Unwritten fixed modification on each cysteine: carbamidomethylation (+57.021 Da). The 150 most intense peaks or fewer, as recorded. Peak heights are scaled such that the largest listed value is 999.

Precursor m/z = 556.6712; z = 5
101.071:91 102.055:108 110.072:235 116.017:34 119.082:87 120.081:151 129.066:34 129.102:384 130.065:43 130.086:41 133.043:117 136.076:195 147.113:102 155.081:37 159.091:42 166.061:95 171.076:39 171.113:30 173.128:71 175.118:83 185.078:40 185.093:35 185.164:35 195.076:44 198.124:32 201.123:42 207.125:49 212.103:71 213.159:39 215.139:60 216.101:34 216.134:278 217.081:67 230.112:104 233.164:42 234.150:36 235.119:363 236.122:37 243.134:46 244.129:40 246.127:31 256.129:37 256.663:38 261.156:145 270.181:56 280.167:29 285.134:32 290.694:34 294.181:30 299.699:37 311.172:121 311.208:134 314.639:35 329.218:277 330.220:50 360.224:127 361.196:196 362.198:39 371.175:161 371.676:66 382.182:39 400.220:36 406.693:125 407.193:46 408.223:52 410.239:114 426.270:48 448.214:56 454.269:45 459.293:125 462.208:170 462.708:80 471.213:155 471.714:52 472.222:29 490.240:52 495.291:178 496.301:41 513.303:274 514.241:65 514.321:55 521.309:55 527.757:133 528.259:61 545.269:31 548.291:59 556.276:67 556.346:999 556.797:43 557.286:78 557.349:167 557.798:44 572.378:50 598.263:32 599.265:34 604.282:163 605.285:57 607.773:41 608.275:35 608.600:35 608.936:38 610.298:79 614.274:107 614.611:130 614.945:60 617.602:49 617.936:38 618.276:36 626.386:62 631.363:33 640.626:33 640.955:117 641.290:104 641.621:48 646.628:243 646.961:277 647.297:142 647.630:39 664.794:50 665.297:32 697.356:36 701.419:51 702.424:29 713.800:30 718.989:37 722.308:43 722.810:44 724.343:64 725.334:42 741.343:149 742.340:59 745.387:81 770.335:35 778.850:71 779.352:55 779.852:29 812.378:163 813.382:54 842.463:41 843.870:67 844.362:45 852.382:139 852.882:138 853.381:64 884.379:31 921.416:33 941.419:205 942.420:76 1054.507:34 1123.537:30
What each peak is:
  102.055 Imm-E
  110.072 Imm-H
  120.081 Imm-F
  133.043 Imm-C(cam)
  159.091 Imm-W
  173.128 internal-SI-CO
  175.118 y1
  185.093 internal-PS
  198.124 b2-H2O
  201.123 internal-SI
  207.125 internal-PH-CO
  215.139 internal-IT
  216.134 b2
  217.081 internal-TD
  235.119 internal-PH
  236.122 internal-PH M+1
  243.134 internal-IE
  285.134 internal-HF
  311.208 b3-H2O
  329.218 b3
  330.220 b3 M+1
  361.196 y2
  362.198 y2 M+1
  371.175 y5++
  371.676 y5++ M+1
  406.693 y6++
  407.193 y6++ M+1
  426.270 b4
  462.208 y7-H2O++
  462.708 y7-H2O++ M+1
  471.213 y7++
  471.714 y7++ M+1
  490.240 y3
  495.291 b5-H2O
  513.303 b5
  527.757 y8++
  528.259 y8++ M+1
  604.282 y4
  605.285 y4 M+1
  607.773 y9++
  608.275 y9++ M+1
  610.298 internal-PHFID
  614.274 y14+++
  614.611 y14+++ M+1
  614.945 y14+++ M+2
  626.386 b6
  646.628 y15+++
  646.961 y15+++ M+1
  647.297 y15+++ M+2
  647.630 y15+++ M+3
  664.794 y10++
  665.297 y10++ M+1
  713.800 y11-NH3++
  722.308 y11++
  722.810 y11++ M+1
  724.343 internal-PHFIDN
  741.343 y5
  742.340 y5 M+1
  770.335 y12-NH3++
  778.850 y12++
  779.352 y12++ M+1
  779.852 y12++ M+2
  812.378 y6
  813.382 y6 M+1
  842.463 b8
  843.870 y13-NH3++
  852.382 y13++
  852.882 y13++ M+1
  853.381 y13++ M+2
  941.419 y7
  942.420 y7 M+1
  1054.507 y8
Best candidate: SKIPSITDPHFIDNCIEAHNEWR (99%)
Elemental formula: C122H183N35O38S | Calculated mass: 2778.3184 Da | Error: +0.4 ppm | Explained intensity: 56% | Backbone bonds with an ion: 20 of 22 | Source protein: GLIPR1-like protein 1 (GLIPR1L1, Q6UWM5) | Organism: Homo sapiens | Order not fixed by the main ion series: S1-K2, T7-D8

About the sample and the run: The material is from Homo sapiens. Experimental condition: material: ejaculated spermatozoa. Fragmentation type: HCD.